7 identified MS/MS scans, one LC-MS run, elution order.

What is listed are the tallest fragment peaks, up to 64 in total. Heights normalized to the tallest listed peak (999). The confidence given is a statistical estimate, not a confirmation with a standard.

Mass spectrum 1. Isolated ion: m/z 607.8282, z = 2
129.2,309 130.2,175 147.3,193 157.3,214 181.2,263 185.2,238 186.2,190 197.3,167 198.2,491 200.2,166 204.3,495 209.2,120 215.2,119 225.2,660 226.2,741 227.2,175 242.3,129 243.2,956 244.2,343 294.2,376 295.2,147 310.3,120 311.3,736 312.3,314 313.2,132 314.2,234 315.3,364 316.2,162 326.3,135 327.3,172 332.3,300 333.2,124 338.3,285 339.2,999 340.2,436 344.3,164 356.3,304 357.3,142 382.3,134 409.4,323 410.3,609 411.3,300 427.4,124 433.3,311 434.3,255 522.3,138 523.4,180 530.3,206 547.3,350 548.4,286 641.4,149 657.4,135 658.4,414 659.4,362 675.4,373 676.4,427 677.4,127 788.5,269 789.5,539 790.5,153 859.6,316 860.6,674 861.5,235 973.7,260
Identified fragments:
147.3 → y1 +K
204.3 → y2 +G
332.3 → y3 +Q
433.3 → y4 +T
547.3 → y5 +N
675.4 → y6 +Q
788.5 → y7 +I
859.6 → y8 +A
243.2 → b2 +QN
356.3 → b3 +I
427.4 → b4 +A
129.2 → y1-18
314.2 → y3-18
530.3 → y5-17
657.4 → y6-18
225.2 → b2-18
339.2 → b3-17
409.4 → b4-18
410.3 → b4-17
522.3 → b5-18
523.4 → b5-17
215.2 → a2
338.3 → b3-18 or y6^2+
Ranking: {"QNIAIQNTQGK": "very strong"}
Calculated mass: 1213.6415 Da; Peptide ends: one end was not made by the enzyme

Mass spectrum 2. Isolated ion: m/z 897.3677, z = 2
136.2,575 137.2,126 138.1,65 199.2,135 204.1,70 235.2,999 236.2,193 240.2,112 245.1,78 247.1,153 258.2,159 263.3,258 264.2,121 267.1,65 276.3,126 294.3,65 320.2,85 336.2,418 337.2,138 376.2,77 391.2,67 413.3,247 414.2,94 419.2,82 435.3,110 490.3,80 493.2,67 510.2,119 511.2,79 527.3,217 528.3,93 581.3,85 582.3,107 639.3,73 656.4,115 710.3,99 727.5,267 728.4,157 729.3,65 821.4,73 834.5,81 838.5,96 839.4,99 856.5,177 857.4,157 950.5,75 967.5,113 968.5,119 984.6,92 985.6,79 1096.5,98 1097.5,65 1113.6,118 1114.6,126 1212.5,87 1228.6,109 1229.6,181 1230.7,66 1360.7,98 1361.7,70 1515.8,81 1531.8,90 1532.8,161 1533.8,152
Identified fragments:
276.3 → y2 +EK
413.3 → y3 +H
527.3 → y4 +N
656.4 → y5 +E
727.5 → y6 +A
856.5 → y7 +E
984.6 → y8 +Q
1113.6 → y9 +E
1228.6 → y10 +D
1531.8 → y13 +GDM
263.3 → b2 +VY
320.2 → b3 +G
435.3 → b4 +D
258.2 → y2-18
510.2 → y4-17
639.3 → y5-17
838.5 → y7-18
839.4 → y7-17
967.5 → y8-17
1096.5 → y9-17
245.1 → b2-18
235.2 → a2
136.2 → imm. Y
414.2 → y3 isotope
528.3 → y4 isotope
728.4 → y6 isotope
1097.5 → y9-17 isotope
Ranking: {"VYGDMDEQEAENHEK": "very strong"}
Calculated mass: 1792.7210 Da; Peptide ends: one end was not made by the enzyme

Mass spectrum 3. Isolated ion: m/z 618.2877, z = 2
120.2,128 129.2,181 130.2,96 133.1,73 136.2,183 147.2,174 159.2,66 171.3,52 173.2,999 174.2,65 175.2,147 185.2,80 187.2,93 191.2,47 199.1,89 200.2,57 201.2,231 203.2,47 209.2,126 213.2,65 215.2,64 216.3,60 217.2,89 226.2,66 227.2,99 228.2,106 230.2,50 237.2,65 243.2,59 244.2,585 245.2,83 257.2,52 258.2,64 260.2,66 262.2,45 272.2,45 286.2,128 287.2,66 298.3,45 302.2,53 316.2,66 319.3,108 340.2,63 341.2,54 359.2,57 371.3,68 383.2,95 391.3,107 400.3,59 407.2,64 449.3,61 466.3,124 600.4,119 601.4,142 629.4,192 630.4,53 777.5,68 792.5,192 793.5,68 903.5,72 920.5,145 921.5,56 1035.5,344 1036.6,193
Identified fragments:
175.2 → y1 +R
262.2 → y2 +S
319.3 → y3 +G
466.3 → y4 +F
629.4 → y5 +Y
792.5 → y6 +Y
920.5 → y7 +Q
1035.5 → y8 +D
201.2 → b2 +TV
316.2 → b3 +D
244.2 → y2-18
302.2 → y3-17
449.3 → y4-17
903.5 → y7-17
298.3 → b3-18
173.2 → a2
120.2 → imm. F
136.2 → imm. Y
630.4 → y5 isotope
793.5 → y6 isotope
921.5 → y7 isotope
1036.6 → y8 isotope
Ranking: {"TVDQYYFGSR": "very strong"}
Calculated mass: 1234.5619 Da

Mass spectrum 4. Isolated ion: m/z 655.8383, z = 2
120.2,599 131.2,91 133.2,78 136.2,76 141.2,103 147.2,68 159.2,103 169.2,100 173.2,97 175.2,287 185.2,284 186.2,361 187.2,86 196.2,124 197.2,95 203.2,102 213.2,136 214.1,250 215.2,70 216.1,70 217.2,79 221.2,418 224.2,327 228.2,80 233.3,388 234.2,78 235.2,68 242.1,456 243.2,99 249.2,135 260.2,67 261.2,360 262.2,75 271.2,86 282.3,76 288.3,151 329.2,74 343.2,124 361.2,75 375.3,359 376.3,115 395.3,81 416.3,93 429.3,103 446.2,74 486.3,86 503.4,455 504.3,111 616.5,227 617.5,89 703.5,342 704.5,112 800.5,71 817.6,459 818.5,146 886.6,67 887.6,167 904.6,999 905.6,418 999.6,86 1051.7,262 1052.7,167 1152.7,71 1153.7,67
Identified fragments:
175.2 → y1 +R
288.3 → y2 +L
416.3 → y3 +Q
503.4 → y4 +S
616.5 → y5 +I
703.5 → y6 +S
817.6 → y7 +N
904.6 → y8 +S
1051.7 → y9 +F
1152.7 → y10 +T
159.2 → b2 +GT
260.2 → b3 +T
271.2 → y2-17
486.3 → y4-17
800.5 → y7-17
886.6 → y8-18
887.6 → y8-17
141.2 → b2-18
242.1 → b3-18
131.2 → a2
120.2 → imm. F
504.3 → y4 isotope
617.5 → y5 isotope
704.5 → y6 isotope
818.5 → y7 isotope
905.6 → y8 isotope
1052.7 → y9 isotope
Ranking: {"GTTFSNSISQLR": "very strong"}
Calculated mass: 1309.6626 Da; Peptide ends: one end was not made by the enzyme

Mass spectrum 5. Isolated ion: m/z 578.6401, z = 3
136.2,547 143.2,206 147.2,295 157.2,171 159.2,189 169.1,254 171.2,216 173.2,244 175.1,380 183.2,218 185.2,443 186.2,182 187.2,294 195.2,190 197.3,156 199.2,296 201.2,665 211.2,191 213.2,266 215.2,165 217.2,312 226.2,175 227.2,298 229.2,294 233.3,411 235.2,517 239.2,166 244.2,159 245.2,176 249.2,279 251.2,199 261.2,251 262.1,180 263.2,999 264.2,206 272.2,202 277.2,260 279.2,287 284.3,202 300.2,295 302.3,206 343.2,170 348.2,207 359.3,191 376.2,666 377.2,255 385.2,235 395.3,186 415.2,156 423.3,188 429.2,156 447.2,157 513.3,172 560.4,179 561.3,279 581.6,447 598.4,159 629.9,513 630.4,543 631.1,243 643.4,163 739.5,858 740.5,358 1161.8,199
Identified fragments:
175.1 → y1 +R
385.2 → y3 +PL
513.3 → y4 +Q
739.5 → y6 +PE
1161.8 → y10
581.6 → y10^2+
629.9 → y11^2+ +P
263.2 → b2 +FD
376.2 → b3 +L
429.2 → b8^2+
157.2 → y1-18
245.2 → b2-18
235.2 → a2
348.2 → a3
740.5 → y6 isotope
Ranking: {"FDLVPPSTHPEQPLR with an M+1 precursor": "very strong"}
Calculated mass: 1731.8944 Da

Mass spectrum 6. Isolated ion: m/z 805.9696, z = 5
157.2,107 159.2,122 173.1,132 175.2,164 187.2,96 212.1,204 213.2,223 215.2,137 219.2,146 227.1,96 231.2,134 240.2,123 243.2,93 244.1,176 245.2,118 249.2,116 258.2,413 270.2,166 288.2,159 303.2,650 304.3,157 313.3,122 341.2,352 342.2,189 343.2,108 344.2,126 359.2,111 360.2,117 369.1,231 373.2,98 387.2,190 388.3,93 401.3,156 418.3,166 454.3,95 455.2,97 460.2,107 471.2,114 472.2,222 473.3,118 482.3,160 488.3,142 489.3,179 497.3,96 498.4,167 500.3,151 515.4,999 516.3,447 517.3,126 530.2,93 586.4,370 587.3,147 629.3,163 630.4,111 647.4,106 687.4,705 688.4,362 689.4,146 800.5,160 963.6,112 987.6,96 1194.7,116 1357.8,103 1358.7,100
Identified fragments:
175.2 → y1 +R
303.2 → y3 +GA
418.3 → y4 +D
515.4 → y5 +P
586.4 → y6 +A
687.4 → y7 +T
344.2 → y7^2+
800.5 → y8 +I
963.6 → y9 +Y
1194.7 → y12 +GSS
1357.8 → y13 +Y
157.2 → b2 +VG
258.2 → b3 +T
387.2 → b4 +E
500.3 → b5 +I
647.4 → b6 +F
987.6 → b9 +PNE
497.3 → y5-18
240.2 → b3-18
369.1 → b4-18
629.3 → b6-18
359.2 → a4
482.3 → b5-18 or y9^2+
516.3 → y5 isotope
587.3 → y6 isotope
688.4 → y7 isotope
1358.7 → y13 isotope
Ranking: {"VGTEIFPNEFTSGDGAPAHHDFGHFYGSSYITAPDGAR with an M+1 precursor": "strong"}
Calculated mass: 4023.8089 Da

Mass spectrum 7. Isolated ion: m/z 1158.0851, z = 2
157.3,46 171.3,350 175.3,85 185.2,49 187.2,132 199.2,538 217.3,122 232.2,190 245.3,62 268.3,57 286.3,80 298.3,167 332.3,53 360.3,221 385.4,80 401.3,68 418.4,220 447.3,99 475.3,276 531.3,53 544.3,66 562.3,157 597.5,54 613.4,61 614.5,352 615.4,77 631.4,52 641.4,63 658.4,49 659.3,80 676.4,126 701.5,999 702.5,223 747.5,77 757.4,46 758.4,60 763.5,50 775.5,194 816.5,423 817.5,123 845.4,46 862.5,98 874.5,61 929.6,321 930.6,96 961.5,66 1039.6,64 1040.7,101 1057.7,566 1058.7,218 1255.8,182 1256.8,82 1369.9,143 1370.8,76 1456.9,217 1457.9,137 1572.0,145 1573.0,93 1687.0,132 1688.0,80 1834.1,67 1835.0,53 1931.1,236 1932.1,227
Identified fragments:
175.3 → y1 +R
232.2 → y2 +G
418.4 → y3 +W
614.5 → y5 +PV
701.5 → y6 +S
816.5 → y7 +D
929.6 → y8 +I
1057.7 → y9 +Q
1255.8 → y11 +VV
1369.9 → y12 +N
1456.9 → y13 +S
1572.0 → y14 +D
1687.0 → y15 +D
1834.1 → y16 +F
1931.1 → y17 +P
199.2 → b2 +VV
298.3 → b3 +V
385.4 → b4 +S
157.3 → y1-18
401.3 → y3-17
597.5 → y5-17
1039.6 → y9-18
1040.7 → y9-17
171.3 → a2
615.4 → y5 isotope
702.5 → y6 isotope
817.5 → y7 isotope
930.6 → y8 isotope
1058.7 → y9 isotope
1256.8 → y11 isotope
1370.8 → y12 isotope
1457.9 → y13 isotope
1573.0 → y14 isotope
1688.0 → y15 isotope
1835.0 → y16 isotope
1932.1 → y17 isotope
Ranking: {"VVVSPFDDSNVVQIDSPVWGR": "very strong"}
Calculated mass: 2314.1594 Da; Peptide ends: one end was not made by the enzyme

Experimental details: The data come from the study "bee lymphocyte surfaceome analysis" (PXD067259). This sample is of Apis mellifera origin. Hemolymph hemocytes pelleted, washed with EDTA-DPBS or EDTA-ABC, cell-surface shaving with trypsin 1 h at 37°C, supernatant further digested 16 h, Omix tip cleanup; nano LC (uPAC column) on Orbitrap Exploris 240, 60 min DDA shotgun. Recorded for this sample: material: hemocytes; extract: cell-surface tryptic shaving peptides. Protease: trypsin. The mass spectrometer used was Orbitrap Exploris 240, with HCD as the fragmentation method. The fragment scans are low resolution (about ±0.5 m/z).